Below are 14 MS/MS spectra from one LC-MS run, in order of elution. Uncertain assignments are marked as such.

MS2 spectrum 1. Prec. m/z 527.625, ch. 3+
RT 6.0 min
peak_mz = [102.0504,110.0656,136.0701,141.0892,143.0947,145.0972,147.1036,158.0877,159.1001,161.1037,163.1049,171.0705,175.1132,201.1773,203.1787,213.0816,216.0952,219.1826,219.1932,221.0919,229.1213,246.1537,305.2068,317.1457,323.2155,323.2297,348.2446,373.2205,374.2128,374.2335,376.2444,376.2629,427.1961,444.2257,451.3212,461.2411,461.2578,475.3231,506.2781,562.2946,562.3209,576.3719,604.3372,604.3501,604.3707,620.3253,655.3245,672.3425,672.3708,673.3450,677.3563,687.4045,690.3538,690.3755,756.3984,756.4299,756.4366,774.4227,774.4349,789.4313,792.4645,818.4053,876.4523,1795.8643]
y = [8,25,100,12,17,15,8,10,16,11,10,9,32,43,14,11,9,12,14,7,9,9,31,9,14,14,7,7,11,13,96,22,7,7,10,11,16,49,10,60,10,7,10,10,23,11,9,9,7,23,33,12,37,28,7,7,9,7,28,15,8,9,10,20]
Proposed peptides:
1. [iTRAQ8plex]-AVETSVQTSQAR (prob. 99%)
Theoretical neutral mass: 1579.8473 Da
Bonds covered: 10 of 11
Fragment assignments:
| m/z | ion |
|---|---|
| 246.1537 | y2 |
| 317.1457 | internal QTS |
| 374.2128 | y3 |
| 376.2444 | b1 |
| 444.2257 | y4-NH3 |
| 461.2411 | y4 |
| 475.3231 | b2 |
| 562.2946 | y5 |
| 576.3719 | a3 |
| 604.3707 | b3 |
| 672.3425 | y6-H2O |
| 687.4045 | b4-H2O |
| 690.3538 | y6 |
| 774.4349 | b5-H2O |
| 789.4313 | y7 |
| 876.4523 | y8 |

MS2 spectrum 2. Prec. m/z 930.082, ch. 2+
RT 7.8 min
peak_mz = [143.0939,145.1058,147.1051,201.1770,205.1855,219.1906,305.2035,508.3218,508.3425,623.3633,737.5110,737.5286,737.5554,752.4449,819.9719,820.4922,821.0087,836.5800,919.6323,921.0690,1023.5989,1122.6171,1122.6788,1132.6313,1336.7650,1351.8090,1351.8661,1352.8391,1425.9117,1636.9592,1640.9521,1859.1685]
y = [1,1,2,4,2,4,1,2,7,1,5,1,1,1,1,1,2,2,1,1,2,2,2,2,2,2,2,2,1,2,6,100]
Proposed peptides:
1. [iTRAQ8plex]-K[iTRAQ8plex]VTAVEDGK[iTRAQ8plex] (prob. 90%)
Theoretical neutral mass: 1858.1292 Da
Bonds covered: 4 of 8
Fragment assignments:
| m/z | ion |
|---|---|
| 508.3425 | y2 |
| 623.3633 | y3 |
| 737.5110 | b1 |
| 836.5800 | b2 |
| 919.6323 | b3-H2O |
| 921.0690 | precursor-H2O++ |
| 1122.6171 | y8 |
| 1351.8090 | b7 |

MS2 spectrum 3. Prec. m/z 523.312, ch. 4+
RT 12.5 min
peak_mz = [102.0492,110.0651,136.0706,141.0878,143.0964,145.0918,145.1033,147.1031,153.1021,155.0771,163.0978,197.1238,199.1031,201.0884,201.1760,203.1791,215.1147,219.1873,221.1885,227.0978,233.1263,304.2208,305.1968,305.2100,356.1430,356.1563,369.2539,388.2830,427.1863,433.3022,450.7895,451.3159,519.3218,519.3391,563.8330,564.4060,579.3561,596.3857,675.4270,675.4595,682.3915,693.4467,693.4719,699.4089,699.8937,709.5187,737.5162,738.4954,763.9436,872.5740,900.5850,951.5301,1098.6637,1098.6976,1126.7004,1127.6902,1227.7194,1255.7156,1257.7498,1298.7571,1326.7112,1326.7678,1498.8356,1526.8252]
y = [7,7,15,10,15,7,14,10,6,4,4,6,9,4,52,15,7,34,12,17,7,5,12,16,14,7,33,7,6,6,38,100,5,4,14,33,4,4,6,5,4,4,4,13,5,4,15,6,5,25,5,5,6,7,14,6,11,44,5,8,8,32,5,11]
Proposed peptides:
1. [iTRAQ8plex]-K[iTRAQ8plex]YPEEAAELK[iTRAQ8plex] (prob. 99%)
Theoretical neutral mass: 2089.2187 Da
Bonds covered: 8 of 9
Fragment assignments:
| m/z | ion |
|---|---|
| 201.0884 | internal EA |
| 356.1430 | internal PEE |
| 369.2539 | b1++ |
| 427.1863 | internal PEEA |
| 450.7895 | b2++ |
| 451.3159 | y1 |
| 563.8330 | b4++ |
| 564.4060 | y2 |
| 675.4270 | y3-H2O |
| 693.4467 | y3 |
| 699.4089 | b7++ |
| 709.5187 | a1 |
| 737.5162 | b1 |
| 872.5740 | a2 |
| 900.5850 | b2 |
| 1227.7194 | a5 |
| 1255.7156 | b5 |
| 1298.7571 | a6 |
| 1326.7678 | b6 |
| 1498.8356 | a8 |
| 1526.8252 | b8 |

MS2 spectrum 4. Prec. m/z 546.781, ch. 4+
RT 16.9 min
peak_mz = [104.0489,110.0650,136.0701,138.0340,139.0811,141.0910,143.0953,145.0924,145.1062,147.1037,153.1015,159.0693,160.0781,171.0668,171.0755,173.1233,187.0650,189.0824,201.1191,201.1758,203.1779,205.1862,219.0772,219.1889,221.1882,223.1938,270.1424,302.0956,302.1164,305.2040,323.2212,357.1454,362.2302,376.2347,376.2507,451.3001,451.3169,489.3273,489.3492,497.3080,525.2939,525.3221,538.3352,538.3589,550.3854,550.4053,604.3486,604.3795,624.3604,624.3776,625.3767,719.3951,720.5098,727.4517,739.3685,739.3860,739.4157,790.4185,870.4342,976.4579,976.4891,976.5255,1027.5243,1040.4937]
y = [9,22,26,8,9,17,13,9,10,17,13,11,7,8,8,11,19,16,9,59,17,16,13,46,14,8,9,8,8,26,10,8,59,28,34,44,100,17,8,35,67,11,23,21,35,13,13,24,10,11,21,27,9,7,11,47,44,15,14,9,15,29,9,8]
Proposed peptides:
1. [iTRAQ8plex]-GYVDMSTVDADTSSK[iTRAQ8plex] (prob. 99%)
Theoretical neutral mass: 2183.0877 Da
Bonds covered: 9 of 14
Fragment assignments:
| m/z | ion |
|---|---|
| 302.0956 | internal DAD |
| 362.2302 | b1 |
| 451.3169 | y1 |
| 497.3080 | a2 |
| 525.2939 | b2 |
| 538.3589 | y2 |
| 624.3604 | b3 |
| 625.3767 | y3 |
| 739.3860 | b4 |
| 870.4342 | b5 |
| 1027.5243 | y7 |
| 1040.4937 | b7-H2O |

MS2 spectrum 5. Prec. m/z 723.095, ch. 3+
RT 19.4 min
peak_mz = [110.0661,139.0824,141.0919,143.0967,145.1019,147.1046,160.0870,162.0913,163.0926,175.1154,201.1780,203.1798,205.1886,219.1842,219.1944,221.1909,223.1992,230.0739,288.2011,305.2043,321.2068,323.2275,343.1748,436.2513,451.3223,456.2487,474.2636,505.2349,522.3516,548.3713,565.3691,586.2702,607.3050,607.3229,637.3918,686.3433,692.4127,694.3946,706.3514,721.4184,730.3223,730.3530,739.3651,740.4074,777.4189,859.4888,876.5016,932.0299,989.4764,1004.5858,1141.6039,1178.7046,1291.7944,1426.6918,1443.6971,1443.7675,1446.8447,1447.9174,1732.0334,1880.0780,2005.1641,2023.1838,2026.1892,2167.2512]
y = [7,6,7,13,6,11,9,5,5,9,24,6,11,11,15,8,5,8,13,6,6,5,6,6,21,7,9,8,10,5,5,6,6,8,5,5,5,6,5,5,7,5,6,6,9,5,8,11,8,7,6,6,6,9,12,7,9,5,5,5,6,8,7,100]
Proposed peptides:
1. [iTRAQ8plex]-MGNIGVITGNK[iTRAQ8plex]GEIR (prob. 90%)
Theoretical neutral mass: 2166.2404 Da
Bonds covered: 6 of 14
Fragment assignments:
| m/z | ion |
|---|---|
| 288.2011 | y2 |
| 436.2513 | b1 |
| 456.2487 | y4-H2O |
| 474.2636 | y4 |
| 607.3229 | b3 |
| 637.3918 | y9-H2O++ |
| 777.4189 | b5 |
| 876.5016 | b6 |
| 932.0299 | b13-NH3++ |
| 1732.0334 | y14 |
| 1880.0780 | b13 |
| 2167.2512 | precursor |

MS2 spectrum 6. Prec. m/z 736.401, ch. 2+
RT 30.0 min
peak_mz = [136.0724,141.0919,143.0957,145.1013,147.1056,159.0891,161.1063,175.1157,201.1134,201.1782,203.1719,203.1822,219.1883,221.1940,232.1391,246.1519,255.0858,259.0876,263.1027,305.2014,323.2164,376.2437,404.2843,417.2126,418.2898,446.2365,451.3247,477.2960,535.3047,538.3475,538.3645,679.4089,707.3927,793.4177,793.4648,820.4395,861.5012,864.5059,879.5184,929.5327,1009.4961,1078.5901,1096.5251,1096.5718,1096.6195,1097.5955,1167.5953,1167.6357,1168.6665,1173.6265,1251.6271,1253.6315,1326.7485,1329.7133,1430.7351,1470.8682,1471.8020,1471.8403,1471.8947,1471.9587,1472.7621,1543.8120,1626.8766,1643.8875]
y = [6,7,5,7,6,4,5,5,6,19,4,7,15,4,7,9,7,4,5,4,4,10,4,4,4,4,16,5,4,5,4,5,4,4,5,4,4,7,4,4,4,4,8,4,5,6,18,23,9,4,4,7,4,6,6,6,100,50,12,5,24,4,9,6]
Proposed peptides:
1. [iTRAQ8plex]-ATMALSFAEAR (prob. 90%)
Theoretical neutral mass: 1470.7808 Da
Bonds covered: 7 of 10
Fragment assignments:
| m/z | ion |
|---|---|
| 175.1157 | y1 |
| 246.1519 | y2 |
| 376.2437 | b1 |
| 446.2365 | y4 |
| 477.2960 | b2 |
| 793.4177 | y7 |
| 1096.5251 | y10 |
| 1097.5955 | b8 |

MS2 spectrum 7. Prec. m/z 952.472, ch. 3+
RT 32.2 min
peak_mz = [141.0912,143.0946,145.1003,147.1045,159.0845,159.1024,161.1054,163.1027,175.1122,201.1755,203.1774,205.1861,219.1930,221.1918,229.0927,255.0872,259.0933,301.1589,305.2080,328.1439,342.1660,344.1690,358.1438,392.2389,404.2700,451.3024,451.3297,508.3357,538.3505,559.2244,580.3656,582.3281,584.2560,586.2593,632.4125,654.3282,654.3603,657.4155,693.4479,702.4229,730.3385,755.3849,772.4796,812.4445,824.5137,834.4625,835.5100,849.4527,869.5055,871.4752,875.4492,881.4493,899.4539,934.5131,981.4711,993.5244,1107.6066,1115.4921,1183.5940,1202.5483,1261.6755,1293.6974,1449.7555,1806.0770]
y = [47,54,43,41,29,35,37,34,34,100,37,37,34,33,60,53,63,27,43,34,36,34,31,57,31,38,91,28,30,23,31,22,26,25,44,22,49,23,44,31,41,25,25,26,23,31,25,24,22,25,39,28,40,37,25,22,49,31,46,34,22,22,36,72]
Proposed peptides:
1. [iTRAQ8plex]-SFDTGSTDSPMELDDMEIEK[iTRAQ8plex] (prob. 90%)
Theoretical neutral mass: 2854.3350 Da
Bonds covered: 8 of 19
Fragment assignments:
| m/z | ion |
|---|---|
| 392.2389 | b1 |
| 580.3656 | y2 |
| 654.3282 | b3 |
| 693.4479 | y3 |
| 755.3849 | b4 |
| 899.4539 | b6 |
| 1183.5940 | y7 |
| 1202.5483 | b9 |

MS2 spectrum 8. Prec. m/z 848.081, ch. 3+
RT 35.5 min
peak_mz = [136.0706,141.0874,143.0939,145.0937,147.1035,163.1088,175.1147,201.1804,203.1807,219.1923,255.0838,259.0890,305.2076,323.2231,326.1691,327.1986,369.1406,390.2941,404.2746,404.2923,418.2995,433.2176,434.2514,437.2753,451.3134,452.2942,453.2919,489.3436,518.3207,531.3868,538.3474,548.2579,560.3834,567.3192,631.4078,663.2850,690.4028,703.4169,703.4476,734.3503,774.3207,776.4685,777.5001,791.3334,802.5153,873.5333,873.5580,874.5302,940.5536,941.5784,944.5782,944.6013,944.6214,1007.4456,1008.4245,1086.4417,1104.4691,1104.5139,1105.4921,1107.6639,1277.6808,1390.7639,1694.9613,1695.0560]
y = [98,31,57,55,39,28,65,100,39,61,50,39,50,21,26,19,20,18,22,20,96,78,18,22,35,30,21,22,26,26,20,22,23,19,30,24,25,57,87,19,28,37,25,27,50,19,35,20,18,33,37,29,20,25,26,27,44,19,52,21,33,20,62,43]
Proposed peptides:
1. [iTRAQ8plex]-LLGDVAAYTDDPSEQDDSGNR (prob. 90%)
Theoretical neutral mass: 2541.1774 Da
Bonds covered: 11 of 20
Fragment assignments:
| m/z | ion |
|---|---|
| 418.2995 | b1 |
| 433.2176 | y4 |
| 531.3868 | b2 |
| 663.2850 | y6 |
| 703.4476 | b4 |
| 774.3207 | y7-NH3 |
| 791.3334 | y7 |
| 802.5153 | b5 |
| 873.5333 | b6 |
| 874.5302 | b6 iso1 |
| 944.5782 | b7 |
| 1086.4417 | y10-H2O |
| 1104.4691 | y10 |
| 1107.6639 | b8 |

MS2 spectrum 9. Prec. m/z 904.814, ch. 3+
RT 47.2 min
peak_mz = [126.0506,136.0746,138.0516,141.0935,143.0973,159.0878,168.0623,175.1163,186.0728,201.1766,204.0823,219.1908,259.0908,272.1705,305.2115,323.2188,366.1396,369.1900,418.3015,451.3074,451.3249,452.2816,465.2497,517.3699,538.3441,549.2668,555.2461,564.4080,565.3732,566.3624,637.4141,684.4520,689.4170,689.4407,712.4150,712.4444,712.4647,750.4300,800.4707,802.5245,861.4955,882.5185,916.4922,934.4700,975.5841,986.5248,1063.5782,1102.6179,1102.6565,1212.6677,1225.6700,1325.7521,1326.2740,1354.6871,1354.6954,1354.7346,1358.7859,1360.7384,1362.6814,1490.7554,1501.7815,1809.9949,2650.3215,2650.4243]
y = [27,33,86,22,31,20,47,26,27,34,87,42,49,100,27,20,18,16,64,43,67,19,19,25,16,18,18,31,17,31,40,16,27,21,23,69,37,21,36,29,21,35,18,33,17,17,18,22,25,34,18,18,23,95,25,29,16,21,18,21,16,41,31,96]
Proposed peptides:
1. [iTRAQ8plex]-FLFPGGGTMFPNGVGEYADK[iTRAQ8plex] (prob. 90%)
Theoretical neutral mass: 2711.3879 Da
Bonds covered: 6 of 19
Fragment assignments:
| m/z | ion |
|---|---|
| 451.3249 | y1 |
| 465.2497 | y5++ |
| 565.3732 | b2 |
| 684.4520 | a3 |
| 712.4444 | b3 |
| 986.5248 | y6 |
| 1212.6677 | b9 |

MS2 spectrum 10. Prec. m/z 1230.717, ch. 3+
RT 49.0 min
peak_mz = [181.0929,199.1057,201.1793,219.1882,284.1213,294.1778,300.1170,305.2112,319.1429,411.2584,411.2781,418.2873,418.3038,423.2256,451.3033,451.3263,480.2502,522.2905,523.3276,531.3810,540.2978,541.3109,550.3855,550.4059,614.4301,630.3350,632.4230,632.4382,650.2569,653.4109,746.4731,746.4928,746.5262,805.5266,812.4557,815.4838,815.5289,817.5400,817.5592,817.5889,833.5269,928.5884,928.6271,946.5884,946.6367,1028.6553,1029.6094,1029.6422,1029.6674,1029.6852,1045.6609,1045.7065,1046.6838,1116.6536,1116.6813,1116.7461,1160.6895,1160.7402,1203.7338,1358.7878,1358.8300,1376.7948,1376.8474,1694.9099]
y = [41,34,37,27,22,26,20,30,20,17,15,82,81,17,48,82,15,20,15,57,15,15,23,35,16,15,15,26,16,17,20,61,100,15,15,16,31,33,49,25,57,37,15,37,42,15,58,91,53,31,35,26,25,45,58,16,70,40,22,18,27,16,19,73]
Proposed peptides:
1. [iTRAQ8plex]-ILTGGSIVDSEGNFVQPTIVEISPDAPVVK[iTRAQ8plex] (prob. 90%)
Theoretical neutral mass: 3689.0389 Da
Bonds covered: 14 of 29
Fragment assignments:
| m/z | ion |
|---|---|
| 300.1170 | internal SPD |
| 305.2112 | whole tag |
| 319.1429 | internal GNF |
| 411.2584 | internal PTIV |
| 418.3038 | b1 |
| 451.3263 | y1 |
| 531.3810 | b2 |
| 550.3855 | y2 |
| 614.4301 | b3-H2O |
| 632.4230 | b3 |
| 746.4731 | b5 |
| 815.4838 | b6-H2O |
| 817.5400 | y5 |
| 928.5884 | b7-H2O |
| 946.5884 | b7 |
| 1029.6094 | y7 |
| 1045.6609 | b8 |
| 1116.6536 | y8 |
| 1160.6895 | b9 |
| 1358.7878 | y10 |
| 1694.9099 | b14 |

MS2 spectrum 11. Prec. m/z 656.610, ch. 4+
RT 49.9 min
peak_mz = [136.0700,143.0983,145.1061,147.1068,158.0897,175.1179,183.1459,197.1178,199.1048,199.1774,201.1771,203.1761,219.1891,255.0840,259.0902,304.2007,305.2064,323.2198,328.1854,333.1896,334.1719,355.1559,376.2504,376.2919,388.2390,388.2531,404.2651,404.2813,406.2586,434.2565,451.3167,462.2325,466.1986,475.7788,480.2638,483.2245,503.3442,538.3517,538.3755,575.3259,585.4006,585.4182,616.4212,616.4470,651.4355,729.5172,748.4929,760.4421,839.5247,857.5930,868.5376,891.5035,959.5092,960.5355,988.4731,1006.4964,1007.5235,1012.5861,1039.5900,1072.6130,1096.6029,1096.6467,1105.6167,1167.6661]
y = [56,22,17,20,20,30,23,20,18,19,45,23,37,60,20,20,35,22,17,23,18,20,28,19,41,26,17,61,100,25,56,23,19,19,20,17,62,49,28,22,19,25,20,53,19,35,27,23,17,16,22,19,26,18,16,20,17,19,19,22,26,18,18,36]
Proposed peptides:
1. [iTRAQ8plex]-TPEQQALLGYLVDSTQIEGTR (prob. 90%)
Theoretical neutral mass: 2622.3808 Da
Bonds covered: 8 of 20
Fragment assignments:
| m/z | ion |
|---|---|
| 158.0897 | y1-NH3 |
| 175.1179 | y1 |
| 333.1896 | y3 |
| 406.2586 | b1 |
| 462.2325 | y4 |
| 575.3259 | y5 |
| 959.5092 | b6 |
| 988.4731 | y9-H2O |
| 1006.4964 | y9 |
| 1072.6130 | b7 |
| 1167.6661 | b8-H2O |

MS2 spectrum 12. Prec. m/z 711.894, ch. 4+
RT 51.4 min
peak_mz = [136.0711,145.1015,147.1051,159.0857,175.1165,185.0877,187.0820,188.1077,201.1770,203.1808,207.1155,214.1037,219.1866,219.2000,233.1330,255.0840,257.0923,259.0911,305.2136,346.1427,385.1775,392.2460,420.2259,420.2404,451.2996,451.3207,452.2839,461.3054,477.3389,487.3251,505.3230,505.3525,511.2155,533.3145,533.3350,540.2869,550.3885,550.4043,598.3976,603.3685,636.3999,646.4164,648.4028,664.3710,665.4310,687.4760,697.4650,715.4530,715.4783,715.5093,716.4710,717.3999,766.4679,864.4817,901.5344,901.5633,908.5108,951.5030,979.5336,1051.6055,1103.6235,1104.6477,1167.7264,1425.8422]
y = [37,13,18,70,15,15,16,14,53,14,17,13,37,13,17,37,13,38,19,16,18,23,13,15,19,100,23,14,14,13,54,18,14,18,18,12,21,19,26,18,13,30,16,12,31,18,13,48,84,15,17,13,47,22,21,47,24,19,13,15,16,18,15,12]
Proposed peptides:
1. [iTRAQ8plex]-SLPLWMAYGGNDALADVTDVK[iTRAQ8plex] (prob. 90%)
Theoretical neutral mass: 2843.4989 Da
Bonds covered: 9 of 20
Fragment assignments:
| m/z | ion |
|---|---|
| 305.2136 | whole tag |
| 392.2460 | b1 |
| 451.3207 | y1 |
| 477.3389 | a2 |
| 487.3251 | b2-H2O |
| 505.3230 | b2 |
| 550.3885 | y2 |
| 687.4760 | a4 |
| 697.4650 | b4-H2O |
| 715.4530 | b4 |
| 766.4679 | y4 |
| 901.5344 | b5 |
| 1051.6055 | y7 |
| 1103.6235 | b7 |

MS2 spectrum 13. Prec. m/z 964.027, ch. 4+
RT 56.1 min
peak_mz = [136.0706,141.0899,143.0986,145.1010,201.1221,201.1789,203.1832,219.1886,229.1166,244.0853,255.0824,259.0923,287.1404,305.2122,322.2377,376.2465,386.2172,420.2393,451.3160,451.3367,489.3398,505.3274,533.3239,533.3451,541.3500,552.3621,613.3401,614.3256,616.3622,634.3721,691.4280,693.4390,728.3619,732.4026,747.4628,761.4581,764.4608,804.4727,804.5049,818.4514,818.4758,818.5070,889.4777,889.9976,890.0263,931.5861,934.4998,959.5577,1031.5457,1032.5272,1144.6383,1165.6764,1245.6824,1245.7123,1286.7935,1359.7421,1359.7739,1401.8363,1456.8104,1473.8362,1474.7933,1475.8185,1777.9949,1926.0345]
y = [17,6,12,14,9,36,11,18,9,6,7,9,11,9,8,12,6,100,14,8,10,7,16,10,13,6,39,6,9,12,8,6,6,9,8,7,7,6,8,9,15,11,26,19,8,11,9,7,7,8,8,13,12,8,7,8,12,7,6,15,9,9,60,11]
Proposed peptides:
1. [iTRAQ8plex]-AISNAGLEASQIDYYEINEAFSVVSLANQK[iTRAQ8plex] (prob. 60%)
2. other (prob. 40%)
Fragment assignments:
| m/z | ion |
|---|---|
| 376.2465 | b1 |
| 451.3160 | y1 |
| 489.3398 | b2 |
| 616.3622 | y9-H2O++ |
| 761.4581 | b5 |
| 764.4608 | y4 |
| 818.4758 | b6 |

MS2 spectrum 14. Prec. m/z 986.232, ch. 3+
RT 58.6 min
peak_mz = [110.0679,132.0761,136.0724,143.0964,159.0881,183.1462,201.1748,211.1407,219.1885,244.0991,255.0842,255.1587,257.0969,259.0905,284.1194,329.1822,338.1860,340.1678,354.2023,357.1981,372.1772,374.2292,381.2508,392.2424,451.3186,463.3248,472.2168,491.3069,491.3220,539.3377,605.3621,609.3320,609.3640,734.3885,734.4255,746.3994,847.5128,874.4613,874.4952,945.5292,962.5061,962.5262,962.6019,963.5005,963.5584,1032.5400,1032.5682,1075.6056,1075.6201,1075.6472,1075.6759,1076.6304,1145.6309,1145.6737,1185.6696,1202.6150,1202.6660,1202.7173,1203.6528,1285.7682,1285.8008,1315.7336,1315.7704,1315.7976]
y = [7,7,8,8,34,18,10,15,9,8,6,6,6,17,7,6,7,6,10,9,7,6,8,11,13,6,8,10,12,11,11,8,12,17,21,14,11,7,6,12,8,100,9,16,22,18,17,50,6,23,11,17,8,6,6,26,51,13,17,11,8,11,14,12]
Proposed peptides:
1. [iTRAQ8plex]-SVNELDLPILGWLGLSAQHGTIYR (prob. 99%)
Theoretical neutral mass: 2955.6125 Da
Bonds covered: 14 of 23
Fragment assignments:
| m/z | ion |
|---|---|
| 329.1822 | internal GLSA |
| 338.1860 | y2 |
| 381.2508 | internal PILG |
| 392.2424 | b1 |
| 463.3248 | a2 |
| 491.3069 | b2 |
| 605.3621 | b3 |
| 609.3320 | y5 |
| 734.3885 | b4 |
| 746.3994 | y6 |
| 874.4613 | y7 |
| 962.5061 | b6 |
| 1032.5400 | y9 |
| 1075.6056 | b7 |
| 1145.6309 | y10 |
| 1202.6150 | y11 |
| 1315.7336 | y12 |

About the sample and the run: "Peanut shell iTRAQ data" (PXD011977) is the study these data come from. Sampled organism(s): Arachis hypogaea. Recorded for this sample: run type: fraction series; material: shell; extract: high-pH reversed-phase peptide fraction; itraq channels: mixed treatment conditions. The protein sample was treated with trypsin for digestion. Instrument | TripleTOF 5600.